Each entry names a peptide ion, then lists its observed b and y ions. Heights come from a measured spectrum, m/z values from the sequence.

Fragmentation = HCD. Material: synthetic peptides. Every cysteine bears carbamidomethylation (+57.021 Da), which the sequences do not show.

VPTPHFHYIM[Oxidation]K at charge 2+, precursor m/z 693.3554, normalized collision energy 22
147.113 (9) <y_1>
197.128 (21) <b_2>
294.148 (37) <y_2>
298.176 (36) <b_3>
407.232 (10) <y_3>
490.243 (2) <b_8(2+)>
496.245 (13) <y_7(2+)>
532.288 (6) <b_5>
544.771 (92) <y_8(2+)>
546.785 (5) <b_9(2+)>
570.296 (12) <y_4>
595.295 (47) <y_9(2+)>
620.303 (54) <b_10(2+)>
643.821 (100) <y_10(2+)>
679.356 (10) <b_6>
707.354 (13) <y_5>
816.415 (10) <b_7>
854.423 (11) <y_6>
979.478 (9) <b_8>
991.482 (7) <y_7>
1088.535 (36) <y_8>
1092.562 (26) <b_9>
1189.582 (20) <y_9>
1239.598 (5) <b_10>
1286.635 (2) <y_10>

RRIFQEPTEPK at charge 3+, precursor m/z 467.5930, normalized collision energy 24
147.113 (2) <y_1>
157.108 (1) <b_2(2+)>
244.166 (41) <y_2>
286.158 (1) <y_5(2+)>
287.185 (1) <b_4(2+)>
351.214 (1) <b_5(2+)>
373.208 (1) <y_3>
415.735 (5) <b_6(2+)>
464.262 (1) <b_7(2+)>
514.785 (4) <b_8(2+)>
571.309 (3) <y_5>
573.362 (1) <b_4>
579.307 (100) <b_9(2+)>
627.833 (2) <b_10(2+)>
700.351 (1) <y_6>
828.410 (1) <y_7>
830.463 (1) <b_6>

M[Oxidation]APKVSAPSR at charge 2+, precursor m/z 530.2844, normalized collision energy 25
175.119 (3) <y_1>
219.080 (18) <b_2>
316.133 (1) <b_3>
359.204 (5) <y_3>
372.722 (2) <y_7(2+)>
421.248 (100) <y_8(2+)>
430.241 (5) <y_4>
444.228 (2) <b_4>
456.767 (4) <y_9(2+)>
517.273 (20) <y_5>
543.296 (9) <b_5>
616.341 (18) <y_6>
630.328 (1) <b_6>
701.365 (3) <b_7>
744.436 (4) <y_7>
841.489 (36) <y_8>
885.450 (3) <b_9>
912.526 (1) <y_9>

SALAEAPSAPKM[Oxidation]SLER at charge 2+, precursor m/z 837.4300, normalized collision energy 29
159.076 (5) <b_2>
175.119 (5) <y_1>
272.160 (26) <b_3>
304.162 (1) <y_2>
343.198 (17) <b_4>
417.246 (1) <y_3>
472.240 (17) <b_5>
474.253 (2) <y_8(2+)>
504.278 (2) <y_4>
517.769 (1) <y_9(2+)>
543.277 (14) <b_6>
566.295 (34) <y_10(2+)>
601.814 (31) <y_11(2+)>
640.330 (1) <b_7>
651.313 (2) <y_5>
666.335 (9) <y_12(2+)>
701.853 (15) <y_13(2+)>
727.362 (1) <b_8>
758.395 (10) <y_14(2+)>
779.408 (1) <y_6>
793.914 (2) <y_15(2+)>
798.399 (3) <b_9>
876.461 (24) <y_7>
947.498 (5) <y_8>
1034.530 (6) <y_9>
1131.583 (100) <y_10>
1202.620 (24) <y_11>
1331.662 (13) <y_12>
1402.699 (6) <y_13>
1499.741 (1) <b_15>

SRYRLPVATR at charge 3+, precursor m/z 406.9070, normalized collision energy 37
175.119 (100) <y_1>
244.140 (9) <b_2>
272.166 (8) <y_5(2+)>
276.167 (8) <y_2>
282.156 (22) <b_4(2+)>
338.698 (4) <b_5(2+)>
347.204 (27) <y_3>
436.759 (8) <b_7(2+)>
446.272 (22) <y_4>
472.277 (5) <b_8(2+)>
488.290 (13) <y_8(2+)>
543.325 (30) <y_5>
656.409 (8) <y_6>

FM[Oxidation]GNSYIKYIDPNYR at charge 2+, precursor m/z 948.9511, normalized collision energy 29
175.119 (3) <y_1>
295.111 (4) <b_2>
338.182 (1) <y_2>
352.133 (1) <b_3>
452.225 (1) <y_3>
466.175 (3) <b_4>
534.777 (1) <y_8(2+)>
549.278 (100) <y_4>
553.208 (1) <b_5>
664.305 (10) <y_5>
672.851 (1) <y_10(2+)>
716.271 (1) <b_6>
773.388 (1) <y_12(2+)>
777.389 (9) <y_6>
780.364 (2) <b_13(2+)>
801.899 (5) <y_13(2+)>
829.355 (3) <b_7>
875.417 (2) <y_14(2+)>
940.452 (22) <y_7>
1068.547 (19) <y_8>
1120.513 (3) <b_9>
1181.631 (9) <y_9>
1233.597 (2) <b_10>
1344.695 (4) <y_10>
1348.624 (12) <b_11>
1431.727 (2) <y_11>
1602.791 (2) <y_13>

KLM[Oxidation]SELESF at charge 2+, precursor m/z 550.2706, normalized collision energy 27
166.086 (85) <y_1>
242.186 (1) <b_2>
253.118 (100) <y_2>
303.152 (2) <b_5(2+)>
359.694 (1) <b_6(2+)>
382.161 (4) <y_3>
389.222 (7) <b_3>
424.215 (3) <b_7(2+)>
467.731 (7) <b_8(2+)>
476.254 (2) <b_4>
495.245 (2) <y_4>
605.296 (19) <b_5>
718.380 (37) <b_6>
847.423 (98) <b_7>
934.455 (50) <b_8>